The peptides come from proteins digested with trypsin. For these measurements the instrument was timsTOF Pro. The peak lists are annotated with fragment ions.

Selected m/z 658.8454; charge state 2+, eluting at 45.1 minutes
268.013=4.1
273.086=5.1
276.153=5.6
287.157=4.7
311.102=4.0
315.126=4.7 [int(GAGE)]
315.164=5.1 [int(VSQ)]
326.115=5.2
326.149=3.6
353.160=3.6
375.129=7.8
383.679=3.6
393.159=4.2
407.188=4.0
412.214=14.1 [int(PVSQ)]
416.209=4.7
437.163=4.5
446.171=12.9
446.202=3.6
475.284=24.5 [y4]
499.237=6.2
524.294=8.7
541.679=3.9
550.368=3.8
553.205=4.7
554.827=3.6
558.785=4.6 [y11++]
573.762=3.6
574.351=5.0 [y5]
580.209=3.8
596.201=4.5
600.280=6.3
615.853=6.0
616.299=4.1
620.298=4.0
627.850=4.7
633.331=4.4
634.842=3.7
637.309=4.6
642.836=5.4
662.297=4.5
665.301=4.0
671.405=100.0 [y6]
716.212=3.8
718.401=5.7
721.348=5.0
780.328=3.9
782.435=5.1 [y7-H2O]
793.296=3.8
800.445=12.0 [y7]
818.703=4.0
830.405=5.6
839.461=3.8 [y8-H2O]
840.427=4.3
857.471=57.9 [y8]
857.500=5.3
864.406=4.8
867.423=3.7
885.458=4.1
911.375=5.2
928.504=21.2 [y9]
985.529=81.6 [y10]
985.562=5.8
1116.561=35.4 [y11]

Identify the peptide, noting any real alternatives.
SIMGAGEPVSQLK
Assignment confidence: almost certain
Other contenders: -

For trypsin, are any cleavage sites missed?
No, none.

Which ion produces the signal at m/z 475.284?
Assignment for m/z 475.284: y4, i.e. the last 4 residues (SQLK), charge 1+.

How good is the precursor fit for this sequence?
Theory gives m/z 658.8476; the error is then -3.3 ppm.

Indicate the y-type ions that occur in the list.
y4, y5, y6, y7, y8, y9, y10 and y11.